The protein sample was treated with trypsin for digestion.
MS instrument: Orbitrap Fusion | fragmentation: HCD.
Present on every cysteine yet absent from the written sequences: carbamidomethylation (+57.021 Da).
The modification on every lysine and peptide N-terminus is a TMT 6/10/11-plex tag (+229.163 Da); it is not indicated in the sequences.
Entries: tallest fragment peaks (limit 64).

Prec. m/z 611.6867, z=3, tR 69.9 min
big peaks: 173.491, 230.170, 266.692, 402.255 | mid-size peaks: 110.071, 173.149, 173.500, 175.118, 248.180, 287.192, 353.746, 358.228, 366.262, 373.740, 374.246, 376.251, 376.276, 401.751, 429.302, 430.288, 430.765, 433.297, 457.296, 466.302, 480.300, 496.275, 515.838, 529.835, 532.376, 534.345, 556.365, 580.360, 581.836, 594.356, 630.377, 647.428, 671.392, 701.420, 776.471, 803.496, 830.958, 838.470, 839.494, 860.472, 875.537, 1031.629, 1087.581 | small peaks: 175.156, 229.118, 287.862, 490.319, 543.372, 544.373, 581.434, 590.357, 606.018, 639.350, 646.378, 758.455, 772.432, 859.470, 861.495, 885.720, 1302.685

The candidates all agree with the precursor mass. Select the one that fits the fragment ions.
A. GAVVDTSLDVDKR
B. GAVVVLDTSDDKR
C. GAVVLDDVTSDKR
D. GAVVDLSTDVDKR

A - GAVVDTSLDVDKR.

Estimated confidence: confident, 99%
What each peak is:
175.118: y1
532.376: y2
266.692: y2++
373.740: y4++
861.495: y5
581.836: y8++
639.350: y9++
287.192: b1
358.228: b2
457.296: b3
556.365: b4
671.392: b5
772.432: b6
859.470: b7
1087.581: b9
630.377: y3-NH3
429.302: a3
230.170: cleaved tag
Likely co-fragmented peptide: TKDGVVEITGK, 3+, precursor 612.05. Ions: y1 376.276, y2 433.297, y3 534.345, y4 647.428, y5 776.471, b3 803.496, y6 875.537, y8 1031.629